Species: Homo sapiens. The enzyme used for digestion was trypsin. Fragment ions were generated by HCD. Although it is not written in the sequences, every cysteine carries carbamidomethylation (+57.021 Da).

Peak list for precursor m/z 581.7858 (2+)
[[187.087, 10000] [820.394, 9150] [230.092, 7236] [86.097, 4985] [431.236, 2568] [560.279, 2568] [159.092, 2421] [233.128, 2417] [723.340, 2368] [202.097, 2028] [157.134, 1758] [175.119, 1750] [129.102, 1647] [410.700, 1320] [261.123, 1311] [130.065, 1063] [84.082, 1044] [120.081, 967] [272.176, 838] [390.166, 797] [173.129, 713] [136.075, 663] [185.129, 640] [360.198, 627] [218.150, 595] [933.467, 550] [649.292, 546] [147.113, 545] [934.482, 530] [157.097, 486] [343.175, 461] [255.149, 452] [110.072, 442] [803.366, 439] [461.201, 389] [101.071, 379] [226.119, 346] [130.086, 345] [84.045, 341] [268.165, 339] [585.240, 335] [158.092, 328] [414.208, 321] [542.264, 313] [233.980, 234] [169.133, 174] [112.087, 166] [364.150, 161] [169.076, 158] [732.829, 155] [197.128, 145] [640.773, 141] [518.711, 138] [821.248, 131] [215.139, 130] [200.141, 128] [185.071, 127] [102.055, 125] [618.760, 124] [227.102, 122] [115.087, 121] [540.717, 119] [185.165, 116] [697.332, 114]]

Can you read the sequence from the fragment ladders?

The neutral mass calculated from the precursor m/z 581.7858 and charge 2+ is 1161.557 Da.

From the C-terminus, the y series, with water plus one proton (19.018) as its origin:
y1 175.119: +156.101 = R
y3 360.198: +185.079 = a gap that may be A + N, or G + Q (this step gives no order)
y4 431.236: +71.038 = A
y5 560.279: +129.043 = E
y6 723.340: +163.061 = Y
y7 820.394: +97.054 = P
y8 933.467: +113.073 = L/I
Gap between the last y ion and the whole peptide (MH+): 229.10 = a gap that may be Q + T (this step gives no order)

b series, reading in from the N-terminus, initial value a proton (1.007):
b 230.092: +229.085 = a gap that may be D + N (this step gives no order)
b 343.175: +113.083 = L/I
b 803.366: +460.191 = a stretch of undetermined residues
Subtracting water and the last b ion from MH+: 341.19 = a stretch of undetermined residues

The steps fix <gap 229.085>LPYEA<gap 185.079>R, where a mass stands for residues that they leave open. Each L may be isoleucine.

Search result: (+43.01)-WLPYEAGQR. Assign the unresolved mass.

229.085 Da is (+43.01)-W, whose residues add up to 229.085.
185.079 Da is GQ, whose residues add up to 185.080.
Whole peptide: calculated 1161.557 Da, measured 1161.557.

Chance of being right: 99%
Assignments: y1 = 175.12 | y3 = 360.20 | y4 = 431.24 | y5 = 560.28 | y6 = 723.34 | y7 = 820.39 | y7++ = 410.70 | y8 = 933.47 | b1 = 230.09 | b2 = 343.18 | b6 = 803.37 | y1-NH3 = 158.09 | y4-NH3 = 414.21 | y5-H2O = 542.26 | a1 = 202.10 | internal PY-CO = 233.13 | internal PY = 261.12 | internal YEA = 364.15 | internal PYE = 390.17 | internal PYEA = 461.20 | imm(E-H2O) = 84.05 | imm(L/I) = 86.10 | imm(Q) = 101.07 | imm(E) = 102.06 | imm(R-NH3) = 112.09 | imm(Y) = 136.08 | imm(W) = 159.09